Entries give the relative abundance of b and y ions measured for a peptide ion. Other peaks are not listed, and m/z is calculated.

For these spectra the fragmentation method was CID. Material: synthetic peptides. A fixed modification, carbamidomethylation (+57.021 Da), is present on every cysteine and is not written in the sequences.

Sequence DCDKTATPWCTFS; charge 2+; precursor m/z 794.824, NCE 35
253.118	5 <y2>
276.065	4 <b2>
346.139	1 <b6++>
354.166	5 <y3>
391.092	15 <b3>
445.190	9 <b8++>
514.197	27 <y4>
519.187	12 <b4>
538.229	5 <b9++>
618.245	8 <b10++>
620.234	23 <b5>
657.295	6 <y11++>
668.768	15 <b11++>
691.272	68 <b6>
700.276	14 <y5>
737.310	21 <y12++>
742.303	100 <b12++>
792.319	1 <b7>
797.329	2 <y6>
889.372	5 <b8>
898.376	74 <y7>
969.413	12 <y8>
1070.461	15 <y9>
1075.451	32 <b9>
1198.556	3 <y10>
1235.482	18 <b10>
1313.583	6 <y11>
1336.530	13 <b11>

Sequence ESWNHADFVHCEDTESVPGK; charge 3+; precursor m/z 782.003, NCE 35
244.147	7 <y5++>
301.187	100 <y3>
359.193	2 <y7++>
363.154	1 <b6++>
400.255	8 <y4>
403.161	2 <b3>
416.706	1 <y8++>
481.227	6 <y9++>
487.287	19 <y5>
494.201	5 <b8++>
517.204	19 <b4>
543.736	4 <b9++>
561.243	15 <y10++>
612.265	29 <b10++>
616.330	8 <y6>
629.772	94 <y11++>
654.263	43 <b5>
679.306	16 <y12++>
692.280	24 <b11++>
717.378	35 <y7>
725.300	16 <b6>
752.840	52 <y13++>
810.354	26 <y14++>
814.315	24 <b13++>
832.405	20 <y8>
840.327	40 <b7>
845.872	46 <y15++>
864.839	12 <b14++>
914.402	45 <y16++>
929.360	46 <b15++>
961.447	28 <y9>
971.423	31 <y17++>
972.876	44 <b16++>
987.396	13 <b8>
1022.411	81 <b17++>
1064.463	20 <y18++>
1086.464	45 <b9>
1099.448	16 <b19++>
1121.478	53 <y10>
1223.523	6 <b10>
1258.537	11 <y11>
1357.605	2 <y12>
1627.623	3 <b13>
1827.797	1 <y16>

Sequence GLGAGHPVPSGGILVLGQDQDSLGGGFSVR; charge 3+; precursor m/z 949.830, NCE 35
274.187	1 <y2>
295.656	3 <b7++>
340.180	3 <y7++>
345.190	3 <b8++>
356.193	2 <b5>
361.219	23 <y3>
393.716	1 <b9++>
396.722	2 <y8++>
437.233	3 <b10++>
440.238	1 <y9++>
493.252	4 <b6>
508.288	8 <y4>
550.796	5 <b13++>
565.309	22 <y5>
590.305	4 <b7>
607.338	24 <b14++>
619.294	3 <y12++>
622.331	39 <y6>
656.872	56 <b15++>
679.352	86 <y7>
683.323	5 <y13++>
689.373	17 <b8>
711.834	28 <y14++>
713.414	48 <b16++>
741.925	10 <b17++>
768.376	32 <y15++>
786.426	14 <b9>
792.436	28 <y8>
805.954	23 <b18++>
817.910	35 <y16++>
863.468	30 <b19++>
873.458	7 <b10>
874.452	30 <y17++>
879.468	56 <y9>
930.994	16 <y18++>
959.505	6 <y19++>
985.010	22 <b21++>
987.501	5 <b12>
994.495	30 <y10>
1028.526	51 <b22++>
1080.058	20 <y22++>
1085.069	100 <b23++>
1100.585	14 <b13>
1113.579	70 <b24++>
1122.554	34 <y11>
1142.090	35 <b25++>
1170.601	13 <b26++>
1178.119	11 <y24++>
1213.669	13 <b14>
1237.581	30 <y12>
1244.135	76 <b27++>
1275.159	6 <y26++>
1287.651	23 <b28++>
1310.677	18 <y27++>
1312.737	21 <b15>
1337.185	61 <b29++>
1339.188	3 <y28++>
1365.639	9 <y13>
1395.730	3 <y29++>
1422.661	56 <y14>
1425.821	19 <b16>
1482.843	6 <b17>
1535.745	13 <y15>
1610.901	6 <b18>
1634.813	2 <y16>
1725.928	1 <b19>

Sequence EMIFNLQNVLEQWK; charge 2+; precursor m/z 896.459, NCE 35
261.090	3 <b2>
333.192	23 <y2>
374.174	10 <b3>
461.251	33 <y3>
521.243	5 <b4>
579.319	1 <y9++>
590.293	100 <y4>
635.286	8 <b5>
636.341	4 <y10++>
703.377	95 <y5>
709.875	32 <y11++>
748.370	20 <b6>
766.417	32 <y12++>
802.446	22 <y6>
831.937	2 <y13++>
876.428	20 <b7>
916.489	97 <y7>
990.471	7 <b8>
1044.547	100 <y8>
1089.540	34 <b9>
1157.631	47 <y9>
1202.624	38 <b10>
1271.674	56 <y10>
1331.666	29 <b11>
1418.743	45 <y11>
1459.725	27 <b12>
1531.827	4 <y12>
1645.804	27 <b13>

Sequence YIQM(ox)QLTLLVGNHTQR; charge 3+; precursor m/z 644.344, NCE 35
271.146	1 <y4++>
277.155	7 <b2>
303.178	1 <y2>
328.167	1 <y5++>
356.678	4 <y6++>
404.225	2 <y3>
405.213	6 <b3>
406.212	5 <y7++>
462.754	4 <y8++>
519.296	5 <y9++>
541.284	4 <y4>
552.249	55 <b4>
569.820	12 <y10++>
626.362	41 <y11++>
655.327	3 <y5>
680.307	2 <b5>
690.391	13 <y12++>
712.349	12 <y6>
763.909	36 <y13++>
793.391	3 <b6>
811.417	8 <y7>
827.938	100 <y14++>
884.480	5 <y15++>
894.439	1 <b7>
924.501	3 <y8>
1007.523	3 <b8>
1037.585	1 <y9>
1120.607	2 <b9>
1138.633	1 <y10>
1219.676	1 <b10>
1251.717	1 <y11>